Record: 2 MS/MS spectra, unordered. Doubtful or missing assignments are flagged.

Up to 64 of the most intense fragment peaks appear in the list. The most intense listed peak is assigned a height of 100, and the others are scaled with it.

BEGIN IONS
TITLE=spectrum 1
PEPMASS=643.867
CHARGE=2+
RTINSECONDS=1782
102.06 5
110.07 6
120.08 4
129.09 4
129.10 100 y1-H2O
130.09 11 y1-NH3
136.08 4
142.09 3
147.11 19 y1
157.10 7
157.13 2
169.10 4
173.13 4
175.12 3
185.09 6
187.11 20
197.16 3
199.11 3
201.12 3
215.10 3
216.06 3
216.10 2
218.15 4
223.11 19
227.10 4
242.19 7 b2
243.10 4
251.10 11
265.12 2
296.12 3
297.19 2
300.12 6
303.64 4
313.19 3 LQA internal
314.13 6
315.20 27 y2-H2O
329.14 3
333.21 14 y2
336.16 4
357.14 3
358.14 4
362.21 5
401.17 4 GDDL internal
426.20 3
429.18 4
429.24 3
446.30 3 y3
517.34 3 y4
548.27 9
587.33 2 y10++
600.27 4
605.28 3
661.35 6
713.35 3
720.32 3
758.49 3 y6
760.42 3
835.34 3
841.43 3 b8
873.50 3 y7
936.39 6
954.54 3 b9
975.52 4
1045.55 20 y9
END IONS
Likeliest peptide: LKGDDLQAIK(+58.01)K (moderate)

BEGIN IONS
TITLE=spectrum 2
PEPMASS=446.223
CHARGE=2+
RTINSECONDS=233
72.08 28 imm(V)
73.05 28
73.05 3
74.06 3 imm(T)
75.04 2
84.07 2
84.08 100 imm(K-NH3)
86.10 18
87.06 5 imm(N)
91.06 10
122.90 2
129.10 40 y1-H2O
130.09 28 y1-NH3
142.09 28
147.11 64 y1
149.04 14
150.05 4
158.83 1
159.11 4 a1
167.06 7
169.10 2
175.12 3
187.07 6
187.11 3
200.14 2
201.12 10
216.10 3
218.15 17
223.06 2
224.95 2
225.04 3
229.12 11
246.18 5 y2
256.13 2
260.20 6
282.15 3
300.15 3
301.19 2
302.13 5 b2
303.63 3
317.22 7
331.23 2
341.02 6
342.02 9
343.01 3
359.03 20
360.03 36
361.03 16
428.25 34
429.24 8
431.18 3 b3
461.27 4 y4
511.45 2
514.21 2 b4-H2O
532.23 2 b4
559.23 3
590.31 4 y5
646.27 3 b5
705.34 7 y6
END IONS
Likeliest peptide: K(+58.01)DETNVK (moderate)

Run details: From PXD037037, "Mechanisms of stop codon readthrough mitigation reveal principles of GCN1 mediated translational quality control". The study covers Caenorhabditis elegans and Homo sapiens. The peptides come from proteins digested with trypsin. Recorded with HCD fragmentation (instrument: Q Exactive HF).